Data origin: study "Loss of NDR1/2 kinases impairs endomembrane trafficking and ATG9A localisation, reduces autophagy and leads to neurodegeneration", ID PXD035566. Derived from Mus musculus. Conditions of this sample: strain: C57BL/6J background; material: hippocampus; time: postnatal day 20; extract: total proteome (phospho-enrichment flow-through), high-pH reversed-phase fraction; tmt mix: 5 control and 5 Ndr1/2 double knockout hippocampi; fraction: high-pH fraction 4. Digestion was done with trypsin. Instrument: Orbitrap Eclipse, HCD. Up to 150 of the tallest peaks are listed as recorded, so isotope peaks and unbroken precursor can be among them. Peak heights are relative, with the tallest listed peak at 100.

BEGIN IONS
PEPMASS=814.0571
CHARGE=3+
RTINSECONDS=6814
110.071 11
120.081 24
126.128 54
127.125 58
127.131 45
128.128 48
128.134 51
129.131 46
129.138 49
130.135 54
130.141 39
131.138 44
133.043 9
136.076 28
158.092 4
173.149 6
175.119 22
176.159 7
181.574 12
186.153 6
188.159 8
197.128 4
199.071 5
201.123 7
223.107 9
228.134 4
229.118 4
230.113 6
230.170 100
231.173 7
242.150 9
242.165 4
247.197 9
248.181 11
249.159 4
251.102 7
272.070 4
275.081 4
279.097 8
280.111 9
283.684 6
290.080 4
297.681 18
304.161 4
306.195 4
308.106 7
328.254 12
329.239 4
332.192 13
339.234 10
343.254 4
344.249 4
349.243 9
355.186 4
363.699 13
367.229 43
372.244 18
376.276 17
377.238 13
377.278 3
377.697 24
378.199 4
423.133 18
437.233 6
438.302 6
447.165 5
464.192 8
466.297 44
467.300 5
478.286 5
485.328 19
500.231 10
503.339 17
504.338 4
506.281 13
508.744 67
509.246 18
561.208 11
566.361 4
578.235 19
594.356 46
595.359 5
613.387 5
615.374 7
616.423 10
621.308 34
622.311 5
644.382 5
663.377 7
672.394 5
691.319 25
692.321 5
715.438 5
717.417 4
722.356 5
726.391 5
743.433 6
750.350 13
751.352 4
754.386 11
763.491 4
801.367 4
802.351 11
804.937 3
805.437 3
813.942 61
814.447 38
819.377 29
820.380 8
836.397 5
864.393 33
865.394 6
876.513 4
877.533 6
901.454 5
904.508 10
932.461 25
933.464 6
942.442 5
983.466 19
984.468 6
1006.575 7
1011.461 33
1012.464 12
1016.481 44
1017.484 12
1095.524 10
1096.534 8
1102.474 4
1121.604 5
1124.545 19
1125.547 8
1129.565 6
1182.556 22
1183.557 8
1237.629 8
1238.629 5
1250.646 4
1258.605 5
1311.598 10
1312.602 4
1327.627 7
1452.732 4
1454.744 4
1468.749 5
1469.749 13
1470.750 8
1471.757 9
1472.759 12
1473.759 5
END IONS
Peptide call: [TMT6plex]-HVQC[Carbamidomethyl]FDLESYLQLNC[Carbamidomethyl]ER
Confidence: 99%
Competing matches: none found
Modifications: a TMT 6/10/11-plex tag on the N-terminus, carbamidomethylation on C4 and carbamidomethylation on C15
Elemental formula: C102[13C]4H163N28[15N]O33S2
Calculated monoisotopic mass: 2439.1514 Da
Matched intensity: 65%
Protein match: Zinc finger MIZ domain-containing protein 1 (Zmiz1, Q6P1E1)
Measured neutral mass: 2439.149 Da
Residues the ladder does not order: none
Identified fragments: imm. H (110.071); imm. F (120.081); reporter ion (126.128); reporter ion (127.125); reporter ion (127.131); reporter ion (128.128); reporter ion (128.134); reporter ion (129.131); reporter ion (129.138); reporter ion (130.135); reporter ion (130.141); reporter ion (131.138); imm. C(cam) (133.043); imm. Y (136.076); y1-NH3 (158.092); y1 (175.119); internal-DL-CO (201.123); internal-SY-CO (223.107); internal-VQ (228.134); internal-DL (229.118); intact tag (230.170); intact tag 13C (231.173); internal-LQ (242.150); internal-SY (251.102); internal-C[Carbamidomethyl]E-H2O (272.070); internal-NC[Carbamidomethyl] (275.081); internal-C[Carbamidomethyl]F-CO (280.111); internal-C[Carbamidomethyl]E (290.080); b3^2 (297.681); y2 (304.161); internal-C[Carbamidomethyl]F (308.106); a1 (339.234); b1 (367.229); b4^2 (377.697); b4^2 13C (378.199); internal-C[Carbamidomethyl]FD (423.133); a2 (438.302); y3-NH3 (447.165); y3 (464.192); b2 (466.297); b2 13C (467.300); b6-NH3^2 (500.231); b6^2 (508.744); b6^2 13C (509.246); y4-NH3 (561.208); a3 (566.361); y4 (578.235); b3 (594.356); b3 13C (595.359); y5 (691.319); y5 13C (692.321); a4 (726.391); b4 (754.386); y6-H2O (801.367); y6-NH3 (802.351); y6 (819.377); y6 13C (820.380); b5 (901.454); y7 (932.461); y7 13C (933.464); b6 (1016.481); b6 13C (1017.484); y8 (1095.524); y8 13C (1096.534); b7 (1129.565); y9 (1182.556); y9 13C (1183.557); b8 (1258.605); y10 (1311.598); y10 13C (1312.602); b9-H2O (1327.627)